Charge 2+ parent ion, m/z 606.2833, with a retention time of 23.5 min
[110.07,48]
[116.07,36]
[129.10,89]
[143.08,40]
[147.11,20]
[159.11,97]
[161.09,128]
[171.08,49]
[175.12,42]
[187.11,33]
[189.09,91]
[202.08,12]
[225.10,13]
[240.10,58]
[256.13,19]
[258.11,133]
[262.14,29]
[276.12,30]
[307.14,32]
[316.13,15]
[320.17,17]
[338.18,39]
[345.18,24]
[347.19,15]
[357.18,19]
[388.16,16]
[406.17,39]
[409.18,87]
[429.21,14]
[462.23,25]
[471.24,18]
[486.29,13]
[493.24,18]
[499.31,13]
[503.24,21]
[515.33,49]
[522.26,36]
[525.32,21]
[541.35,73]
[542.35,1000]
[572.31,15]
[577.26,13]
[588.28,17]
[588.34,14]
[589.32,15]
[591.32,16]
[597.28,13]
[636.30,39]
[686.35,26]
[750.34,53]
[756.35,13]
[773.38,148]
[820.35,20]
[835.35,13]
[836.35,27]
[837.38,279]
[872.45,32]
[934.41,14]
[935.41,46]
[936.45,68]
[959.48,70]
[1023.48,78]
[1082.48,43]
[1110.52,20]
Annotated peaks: 147.11 y(1), 262.14 y(2), 409.18 y(3), 522.26 y(4), 636.30 y(5), 750.34 y(6), 837.38 y(7), 936.45 y(8), 1023.48 y(9), 1110.52 y(10), 189.09 b(2), 276.12 b(3), 129.10 y(1)-18, 345.18 y(3)-64, 572.31 y(5)-64, 686.35 y(6)-64, 773.38 y(7)-64, 820.35 y(7)-17, 872.45 y(8)-64, 959.48 y(9)-64, 503.24 y(9)-18^2+, 171.08 b(2)-18, 258.11 b(3)-18, 357.18 b(4)-18, 161.09 a(2), 597.28 precursor-18^2+, 316.13 SNN internal, 429.21 SNNI internal
Call: TSSVSNNIM(ox)DK 0.99
PTMs: oxidation on M9
Formula: C47H82N14O21S
Matched intensity: 45%
Protein's organism: Danio rerio
Residues whose order the peaks leave open: none

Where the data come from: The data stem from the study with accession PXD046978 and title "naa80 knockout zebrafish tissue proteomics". The sample was sourced from Danio rerio. Sample details: material: gut; genotype: wild type. Proteins were cut into peptides with trypsin. Recorded with HCD fragmentation (instrument: Orbitrap Exploris 480).